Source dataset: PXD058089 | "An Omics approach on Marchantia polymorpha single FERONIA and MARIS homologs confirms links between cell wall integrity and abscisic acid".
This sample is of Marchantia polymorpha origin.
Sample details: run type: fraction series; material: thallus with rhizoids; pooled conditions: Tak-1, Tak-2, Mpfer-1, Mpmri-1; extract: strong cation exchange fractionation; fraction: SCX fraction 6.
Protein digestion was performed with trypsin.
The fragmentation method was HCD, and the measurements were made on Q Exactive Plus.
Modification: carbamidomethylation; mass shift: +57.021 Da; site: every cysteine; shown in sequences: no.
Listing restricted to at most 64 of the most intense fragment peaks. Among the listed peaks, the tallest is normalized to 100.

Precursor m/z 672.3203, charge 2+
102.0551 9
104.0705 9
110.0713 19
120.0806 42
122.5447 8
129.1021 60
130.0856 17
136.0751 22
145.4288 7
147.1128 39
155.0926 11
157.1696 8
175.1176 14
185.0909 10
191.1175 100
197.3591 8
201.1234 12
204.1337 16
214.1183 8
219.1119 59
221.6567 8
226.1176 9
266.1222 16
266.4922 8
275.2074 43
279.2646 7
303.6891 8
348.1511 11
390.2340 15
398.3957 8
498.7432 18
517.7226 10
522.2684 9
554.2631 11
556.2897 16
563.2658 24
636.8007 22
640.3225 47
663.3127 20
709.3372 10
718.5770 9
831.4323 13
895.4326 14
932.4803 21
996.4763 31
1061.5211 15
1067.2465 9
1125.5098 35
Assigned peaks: 102.0551 = imm E, 120.0806 = imm F, 129.1021 = y1-H2O, 130.0856 = y1-NH3, 147.1128 = y1, 191.1175 = a2, 219.1119 = b2, 275.2074 = y2, 348.1511 = b3, 390.2340 = y3, 498.7432 = y8^2+, 554.2631 = y9-H2O^2+, 563.2658 = y9^2+, 636.8007 = y10^2+, 640.3225 = p-CH4SO^2+, 663.3127 = p-H2O^2+, 831.4323 = y7-CH4SO, 895.4326 = y7, 932.4803 = y8-CH4SO, 996.4763 = y8, 1061.5211 = y9-CH4SO, 1125.5098 = y9
Peptide matches:
1. AFETM(ox)QMVDKK | 70%
2. AFETMQM(ox)VDKK | 30%
Observed mass: 1342.626 Da